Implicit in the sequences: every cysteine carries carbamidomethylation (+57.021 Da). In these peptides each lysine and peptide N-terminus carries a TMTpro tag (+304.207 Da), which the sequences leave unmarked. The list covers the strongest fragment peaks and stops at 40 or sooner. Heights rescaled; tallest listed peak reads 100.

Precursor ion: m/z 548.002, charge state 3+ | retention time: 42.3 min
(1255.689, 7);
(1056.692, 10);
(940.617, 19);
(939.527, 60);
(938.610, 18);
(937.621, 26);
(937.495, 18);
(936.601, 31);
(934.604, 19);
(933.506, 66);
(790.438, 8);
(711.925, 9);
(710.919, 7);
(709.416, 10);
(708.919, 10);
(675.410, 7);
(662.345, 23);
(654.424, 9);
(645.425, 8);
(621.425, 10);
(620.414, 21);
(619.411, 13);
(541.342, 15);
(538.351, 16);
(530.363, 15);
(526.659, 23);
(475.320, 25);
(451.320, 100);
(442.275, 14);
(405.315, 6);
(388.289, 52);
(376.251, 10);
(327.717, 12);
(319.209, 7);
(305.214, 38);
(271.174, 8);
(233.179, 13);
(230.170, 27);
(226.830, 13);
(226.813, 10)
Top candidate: HVLVVDHSK
Est. probability: 99%
Competing matches: none found
Molecular formula: C62[13C]14H126N16[15N]4O19
Monoisotopic mass: 1640.9859 Da
Matched intensity: 28%
Cleavages seen: 7 of 8
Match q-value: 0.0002
Residues whose order the peaks leave open: none
What each peak is: 451.320: y1 | 538.351: y2 | 675.410: y3 | 790.438: y4 | 442.275: b1 | 541.342: b2 | 271.174: b2++ | 654.424: b3 | 327.717: b3++ | 305.214: whole tag

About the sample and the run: Protein cleavage by trypsin. For these measurements the instrument was Orbitrap Fusion Lumos.